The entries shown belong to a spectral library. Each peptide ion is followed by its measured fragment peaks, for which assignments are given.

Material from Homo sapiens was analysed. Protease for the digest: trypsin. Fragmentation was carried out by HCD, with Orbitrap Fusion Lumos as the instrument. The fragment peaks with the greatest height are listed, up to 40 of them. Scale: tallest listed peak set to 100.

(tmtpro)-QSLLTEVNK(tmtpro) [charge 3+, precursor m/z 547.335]
178.409 30
183.113 5 int. SL-18
197.128 13
201.123 5 int. SL
203.103 8 int. TE-28
213.087 6 int. TE-18
230.170 6
231.098 16 int. TE
251.651 6
303.201 4
305.215 15 intact tag
308.193 8
317.199 5
373.741 4
388.288 15
415.259 17
424.265 13
433.274 18 b1
451.321 42 y1
461.305 4
465.783 10
479.781 8
502.295 17 b2-18
520.306 58 b2
564.362 4
565.364 99 y2
576.332 7
605.395 13 a3
615.380 10 b3-18
633.390 100 b3
647.406 5 y3-17
664.432 32 y3
718.479 5 a4
746.474 43 b4
793.474 12 y4
829.511 24 b5-18
847.521 14 b5
894.521 10 y5
958.553 7 b6-18
976.563 25 b6
Match confidence: 99%

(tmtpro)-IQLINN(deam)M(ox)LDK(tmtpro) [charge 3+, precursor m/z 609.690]
178.406 67
178.413 18
182.044 7
230.077 6 int. NN(deam)
230.170 7
233.132 5
263.070 11 int. N(deam)M(ox)
273.682 8
305.214 11 intact tag
330.225 8
343.161 7 int. INN(deam)
377.112 10 int. NN(deam)M(ox)
386.766 4
388.288 9
390.303 5 a1
418.299 33 b1
451.320 45 y1
501.301 7
545.354 5
546.358 68 b2
548.337 5 y2-18
566.347 76 y2
577.359 9
588.358 7 parent-64^3
603.994 9
631.447 9 a3
658.438 6
659.442 100 b3
679.432 40 y3
689.417 5
762.469 5 y4-64
772.526 28 b4
826.468 4 y4
877.496 5 y5-64
886.570 8 b5
991.539 10 y6-64
1001.597 9 b6
1055.539 5 y6
1062.617 5
1822.197 6
Match confidence: 95%